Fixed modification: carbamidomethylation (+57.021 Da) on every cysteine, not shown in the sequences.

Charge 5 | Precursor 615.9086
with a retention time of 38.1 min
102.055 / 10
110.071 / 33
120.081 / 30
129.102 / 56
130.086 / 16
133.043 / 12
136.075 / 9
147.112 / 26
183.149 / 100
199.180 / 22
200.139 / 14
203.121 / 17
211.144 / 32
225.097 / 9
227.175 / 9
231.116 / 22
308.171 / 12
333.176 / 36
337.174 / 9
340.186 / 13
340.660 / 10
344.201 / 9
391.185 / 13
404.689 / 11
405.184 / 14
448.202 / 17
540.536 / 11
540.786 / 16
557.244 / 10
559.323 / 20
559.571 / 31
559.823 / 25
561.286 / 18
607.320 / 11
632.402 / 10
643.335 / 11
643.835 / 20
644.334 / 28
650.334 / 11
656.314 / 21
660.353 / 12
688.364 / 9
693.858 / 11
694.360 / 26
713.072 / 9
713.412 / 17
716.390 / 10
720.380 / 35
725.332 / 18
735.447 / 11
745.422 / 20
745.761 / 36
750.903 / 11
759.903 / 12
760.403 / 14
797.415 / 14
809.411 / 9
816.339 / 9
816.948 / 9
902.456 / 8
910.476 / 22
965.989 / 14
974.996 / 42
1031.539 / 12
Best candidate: VAHSFNCTPIEGMLSHQLKQHVIDGEK (confidence 99%)
Mods: only the fixed ones | Theoretical neutral mass: 3074.5066 Da | Mass error: +0.0 ppm | Share of listed intensity explained: 45% | Bonds covered: 15 of 26 | Protein match: Proliferation-associated protein 2G4 (PA2G4, Q9UQ80) | Position in protein: 173-199 | Taxon: Homo sapiens | Order not shown by the fragments: V1-H3, S4-N6, G12-L14, H16-Q20, G25-E26
Matched peaks: 102.055 = E immonium, 110.071 = H immonium, 120.081 = F immonium, 129.102 = y1-H2O, 130.086 = y1-NH3, 133.043 = C(cam) immonium, 147.112 = y1, 308.171 = b3, 333.176 = y3, 340.186 = int PIE, 448.202 = y4, 561.286 = y5, 607.320 = y16+++, 643.335 = y6-NH3, 650.334 = y17+++, 656.314 = b6, 660.353 = y6, 716.390 = y12++, 720.380 = y19+++, 750.903 = y13-H2O++, 759.903 = y13++, 760.403 = y13++ isotope, 797.415 = y7, 816.339 = b7, 910.476 = y16++, 965.989 = y17-H2O++, 974.996 = y17++, 1031.539 = y18++

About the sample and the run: The sample originates from Homo sapiens. The study examines PRMT5, a symmetric arginine dimethyltransferase, and its interacting nuclear and mitochondrial proteins in human cells, and evaluates arginine methylation of these partners. The proteins underwent trypsin digestion. Instrument used: Orbitrap Exploris 240. Fragmentation used: HCD.